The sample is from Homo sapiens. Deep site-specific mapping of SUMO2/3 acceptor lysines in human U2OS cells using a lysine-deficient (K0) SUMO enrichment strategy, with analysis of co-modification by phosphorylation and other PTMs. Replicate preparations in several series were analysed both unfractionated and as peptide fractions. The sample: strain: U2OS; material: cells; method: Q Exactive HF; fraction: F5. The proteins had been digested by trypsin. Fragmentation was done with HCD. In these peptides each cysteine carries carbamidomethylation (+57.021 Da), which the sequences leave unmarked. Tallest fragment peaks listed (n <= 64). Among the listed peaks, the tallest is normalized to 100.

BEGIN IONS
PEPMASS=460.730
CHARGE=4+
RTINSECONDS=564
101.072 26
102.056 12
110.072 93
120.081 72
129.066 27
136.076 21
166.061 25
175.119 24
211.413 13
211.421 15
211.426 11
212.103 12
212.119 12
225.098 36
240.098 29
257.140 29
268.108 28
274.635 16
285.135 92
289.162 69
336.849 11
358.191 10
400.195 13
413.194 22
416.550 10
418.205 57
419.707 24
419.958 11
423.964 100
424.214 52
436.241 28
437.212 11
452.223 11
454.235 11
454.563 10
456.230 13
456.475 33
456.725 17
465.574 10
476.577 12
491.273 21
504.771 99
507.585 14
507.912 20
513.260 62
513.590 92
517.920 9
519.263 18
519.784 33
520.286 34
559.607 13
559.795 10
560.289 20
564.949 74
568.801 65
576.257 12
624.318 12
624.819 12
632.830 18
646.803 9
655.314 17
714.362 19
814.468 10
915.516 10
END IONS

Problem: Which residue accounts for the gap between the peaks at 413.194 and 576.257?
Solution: Spacing 163.063 -> tyrosine (Y), residue mass 163.063.

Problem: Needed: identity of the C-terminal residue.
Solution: Arginine, i.e. R.

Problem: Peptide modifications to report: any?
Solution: The answer is no.

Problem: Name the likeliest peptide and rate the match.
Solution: FHQYQQHRPSLEGGR
Certainty: 99%
Close rivals: n/a

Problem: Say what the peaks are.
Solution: y1 = 175.119, y3 = 289.162, y4 = 418.205, y7^2 = 358.191, y8^2 = 436.241, y9^2 = 504.771, y9^3 = 336.849, y10^2 = 568.801, y11^2 = 632.830, y12^2 = 714.362, y12^3 = 476.577, y13^3 = 519.263, y14^3 = 564.949, y14^4 = 423.964, b2 = 285.135, b3 = 413.194, b4 = 576.257, b10^2 = 655.314, b10^3 = 437.212, b12^3 = 517.920, y4-H2O = 400.195, y10-H2O^2 = 559.795, y10-NH3^2 = 560.289, y11-NH3^2 = 624.318, b10-NH3^2 = 646.803, a2 = 257.140, precursor-H2O^4 = 456.230, precursor-NH3^4 = 456.475, imm. Q = 101.072, imm. E = 102.056, imm. H = 110.072, imm. F = 120.081, imm. Y = 136.076, y14^4 13C = 424.214, precursor-NH3^4 13C = 456.725, y11-NH3^2 13C = 624.819